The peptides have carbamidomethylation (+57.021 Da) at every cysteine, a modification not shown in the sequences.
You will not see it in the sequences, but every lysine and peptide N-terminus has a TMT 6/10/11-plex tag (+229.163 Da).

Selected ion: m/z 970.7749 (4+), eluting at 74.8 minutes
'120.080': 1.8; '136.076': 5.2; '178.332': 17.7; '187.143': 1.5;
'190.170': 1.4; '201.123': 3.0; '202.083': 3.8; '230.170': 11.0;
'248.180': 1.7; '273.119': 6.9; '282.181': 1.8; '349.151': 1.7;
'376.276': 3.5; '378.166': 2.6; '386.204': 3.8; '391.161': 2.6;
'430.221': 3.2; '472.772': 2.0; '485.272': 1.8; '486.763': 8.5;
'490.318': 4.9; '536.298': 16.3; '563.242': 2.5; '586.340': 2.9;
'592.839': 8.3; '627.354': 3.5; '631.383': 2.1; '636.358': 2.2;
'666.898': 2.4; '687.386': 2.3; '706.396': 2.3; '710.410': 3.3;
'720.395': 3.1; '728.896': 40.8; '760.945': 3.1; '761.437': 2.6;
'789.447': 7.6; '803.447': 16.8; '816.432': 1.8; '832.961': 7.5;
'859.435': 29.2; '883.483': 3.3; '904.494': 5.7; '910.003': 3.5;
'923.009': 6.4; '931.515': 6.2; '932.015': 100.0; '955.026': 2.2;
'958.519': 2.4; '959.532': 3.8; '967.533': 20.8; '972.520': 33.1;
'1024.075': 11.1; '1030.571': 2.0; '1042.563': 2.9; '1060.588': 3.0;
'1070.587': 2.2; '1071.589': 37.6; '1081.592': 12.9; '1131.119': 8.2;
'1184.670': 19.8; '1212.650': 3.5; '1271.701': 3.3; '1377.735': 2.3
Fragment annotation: 136.076 = imm Y, 201.123 = int IS, 202.083 = int SN, 230.170 = tag ion, 273.119 = int SNA, 282.181 = int LAP, 349.151 = int NAY, 376.276 = y1, 378.166 = int YVD, 386.204 = int ISNA, 490.318 = y3, 586.340 = b3, 631.383 = y8^2+, 666.898 = y9^2+, 687.386 = b4, 706.396 = y5, 710.410 = y10^2+, 760.945 = y11^2+, 789.447 = y12^2+, 803.447 = y6, 832.961 = y13^2+, 859.435 = b6, 883.483 = y14^2+, 904.494 = y7, 923.009 = y15-H2O^2+, 932.015 = y15^2+, 958.519 = y16-H2O^2+, 967.533 = y16^2+, 972.520 = b7, 1024.075 = y17^2+, 1071.589 = b8, 1081.592 = y18^2+, 1131.119 = y19^2+, 1184.670 = b9, 1212.650 = y20^2+, 1271.701 = b10
Putative peptide: VQETGDIVISNAYVDLAPTSGTSAKTPSEGGK - 99%
Chemical formula: C160[13C]12H282N39[15N]3O58
Calculated monoisotopic mass: 3879.0722 Da
Bond coverage: 25 of 31
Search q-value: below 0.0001
Source protein: Peroxisomal multifunctional enzyme type 2 (HSD17B4, P51659)
Position in protein: 590-621
Observed mass: 3879.070 Da

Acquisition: The sample was obtained from Homo sapiens. For digestion, trypsin was used. Instrument: Orbitrap Fusion Lumos; fragmentation: HCD.